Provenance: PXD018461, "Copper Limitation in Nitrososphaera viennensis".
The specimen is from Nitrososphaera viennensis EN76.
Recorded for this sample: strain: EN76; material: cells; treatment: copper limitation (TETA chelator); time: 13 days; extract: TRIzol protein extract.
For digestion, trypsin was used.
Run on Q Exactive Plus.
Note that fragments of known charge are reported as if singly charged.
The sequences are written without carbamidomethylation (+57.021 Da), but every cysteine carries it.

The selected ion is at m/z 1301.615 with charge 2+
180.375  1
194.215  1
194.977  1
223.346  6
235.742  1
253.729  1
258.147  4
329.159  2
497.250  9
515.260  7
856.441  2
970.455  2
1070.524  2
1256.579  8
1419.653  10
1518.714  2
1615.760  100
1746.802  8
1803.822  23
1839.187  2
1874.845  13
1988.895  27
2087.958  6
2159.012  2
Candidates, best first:
#1 SVAWAVNAGMPVYGECGGLMYLTR - 99%
Modifications: only the fixed ones; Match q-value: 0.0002; Organism: Nitrososphaera viennensis; Observed mass: 2601.215 Da
Identified fragments: y9 at 1070.52; y11 at 1256.58; y12 at 1419.65; y13 at 1518.71; y14 at 1615.76; y15 at 1746.80; y16 at 1803.82; y17 at 1874.85; y18 at 1988.90; y19 at 2087.96; y20 at 2159.01; b3 at 258.15; b5 at 515.26; b9 at 856.44; b5-H2O at 497.25; b10-NH3 at 970.46; int AWA at 329.16